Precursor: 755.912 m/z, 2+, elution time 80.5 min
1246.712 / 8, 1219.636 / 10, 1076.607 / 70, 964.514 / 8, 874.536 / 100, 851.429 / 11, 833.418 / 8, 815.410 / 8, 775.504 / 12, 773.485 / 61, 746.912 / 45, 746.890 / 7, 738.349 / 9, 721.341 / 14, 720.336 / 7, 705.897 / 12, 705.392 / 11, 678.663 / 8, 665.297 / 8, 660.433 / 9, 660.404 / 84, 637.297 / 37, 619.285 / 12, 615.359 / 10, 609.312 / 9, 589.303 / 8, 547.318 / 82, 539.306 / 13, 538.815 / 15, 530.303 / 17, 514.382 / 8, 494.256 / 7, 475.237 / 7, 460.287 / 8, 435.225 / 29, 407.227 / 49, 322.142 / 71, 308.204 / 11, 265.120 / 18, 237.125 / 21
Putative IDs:
1. TYGIW[+15.9949]TLLSSVVR (90%)
Modified residues: oxidation on W5
Formula: C70H111N17O20
Calculated mass: 1509.8191 Da
Share of listed intensity explained: 83%
Cleavages seen: 9 of 12
From protein: Chromosome 14 open reading frame 1 ortholog (ERG28, Q3T018)
Protein positions: 52-64
Species: Bos taurus
Observed mass: 1509.809 Da
Residues whose order the peaks leave open: S10-R13
Labelled peaks: 237.125 is a2, 265.120 is b2, 322.142 is b3, 407.227 is a4, 435.225 is b4, 460.287 is y4, 538.815 is y9++, 547.318 is y5, 619.285 is b5-H2O, 637.297 is b5, 660.404 is y6, 705.392 is y12++, 705.897 is y12++ iso1, 720.336 is b6-H2O, 738.349 is b6, 746.912 is parent-H2O++, 773.485 is y7, 833.418 is b7-H2O, 851.429 is b7, 874.536 is y8, 964.514 is b8, 1076.607 is y9, 1219.636 is b11-H2O, 1246.712 is y11

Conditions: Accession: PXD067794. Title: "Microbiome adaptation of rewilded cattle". Sample from Bos taurus. Conditions of this sample: material: feces; setting: rewilded free-ranging herd, forest and coastal foraging; extract: microbial cell protein, in-gel tryptic digest. The digesting enzyme was trypsin. Instrument for these spectra: timsTOF Pro.